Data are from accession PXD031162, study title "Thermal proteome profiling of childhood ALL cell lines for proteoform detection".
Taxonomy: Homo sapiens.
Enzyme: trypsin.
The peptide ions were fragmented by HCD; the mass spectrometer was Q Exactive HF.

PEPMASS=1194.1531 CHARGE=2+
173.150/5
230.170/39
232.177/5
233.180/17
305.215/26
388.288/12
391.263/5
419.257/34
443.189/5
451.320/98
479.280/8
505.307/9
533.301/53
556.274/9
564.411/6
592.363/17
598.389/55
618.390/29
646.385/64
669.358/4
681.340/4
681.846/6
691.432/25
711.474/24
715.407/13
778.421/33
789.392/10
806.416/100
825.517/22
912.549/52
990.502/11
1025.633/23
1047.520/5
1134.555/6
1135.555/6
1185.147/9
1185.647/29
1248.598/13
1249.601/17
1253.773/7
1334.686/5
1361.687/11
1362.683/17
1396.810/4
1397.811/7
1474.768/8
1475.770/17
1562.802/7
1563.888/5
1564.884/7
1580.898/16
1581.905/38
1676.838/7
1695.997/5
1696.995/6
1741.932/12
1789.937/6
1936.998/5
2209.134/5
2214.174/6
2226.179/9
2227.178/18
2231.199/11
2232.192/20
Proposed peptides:
- [TMTpro]-NNLC[Carbamidomethyl]PSGSNIISNLFK[TMTpro] as its M+1 isotope - 50%
- [TMTpro]-NNLC[Carbamidomethyl]PSGSN[Deamidated]IISNLFK[TMTpro] - 35%
A deamidated peptide is hard to tell from a heavier isotope of the unmodified one.
Precursor neutral mass: 2386.292 Da (M+1 peak)
Peak labels (first sequence):
y1 451.320
y2 598.389
y3 711.474
y4 825.517
y5 912.549
y6 1025.633
y10 1396.810
y12 1580.898
b1 419.257
b2 533.301
b3 646.385
b4 806.416
b6 990.502
b7 1047.520
b8 1134.555
b9 1248.598
b10 1361.687
b11 1474.768
b4-NH3 789.392
a1 391.263
a2 505.307
a3 618.390
a4 778.421
precursor-NH3++ 1185.147
internal-PSGSN 443.189
internal-PSGSNI 556.274
cleaved tag 305.215
b8 13C 1135.555
precursor-NH3++ 13C 1185.647
b9 13C 1249.601
b10 13C 1362.683
y10 13C 1397.811
b11 13C 1475.770
y12 13C 1581.905